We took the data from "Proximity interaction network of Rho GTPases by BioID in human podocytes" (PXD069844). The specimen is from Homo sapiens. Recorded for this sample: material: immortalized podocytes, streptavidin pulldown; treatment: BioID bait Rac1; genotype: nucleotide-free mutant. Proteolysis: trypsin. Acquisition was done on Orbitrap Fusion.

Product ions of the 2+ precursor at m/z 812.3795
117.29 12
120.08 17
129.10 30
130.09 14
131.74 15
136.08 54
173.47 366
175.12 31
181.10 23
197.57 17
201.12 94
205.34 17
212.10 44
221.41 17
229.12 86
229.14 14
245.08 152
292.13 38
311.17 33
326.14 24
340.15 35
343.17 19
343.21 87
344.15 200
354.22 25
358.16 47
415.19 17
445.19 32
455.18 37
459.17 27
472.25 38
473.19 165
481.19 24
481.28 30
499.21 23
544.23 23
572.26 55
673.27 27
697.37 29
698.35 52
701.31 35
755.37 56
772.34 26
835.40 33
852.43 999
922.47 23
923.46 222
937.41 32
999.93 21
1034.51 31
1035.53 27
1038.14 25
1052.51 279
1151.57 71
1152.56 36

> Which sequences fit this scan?
DLDEVEAPGPEEPAR
Certainty: 99%

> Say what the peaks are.
175.12 is y1; 201.12 is a2; 229.12 is b2; 245.08 is internal-DE; 326.14 is b3-H2O; 340.15 is internal-LDE-H2O; 343.21 is y3; 344.15 is b3; 358.16 is internal-LDE; 445.19 is a4; 455.18 is b4-H2O; 472.25 is y4; 473.19 is b4; 572.26 is b5; 698.35 is y6; 701.31 is b6; 755.37 is y7; 772.34 is b7; 835.40 is y8-NH3; 852.43 is y8; 923.46 is y9; 1052.51 is y10; 1151.57 is y11

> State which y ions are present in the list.
y1, y3, y4, y6, y7, y8, y9, y10 and y11.

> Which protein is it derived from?
Actin remodeling regulator NHS (NHS, Q6T4R5), residues 45 to 59.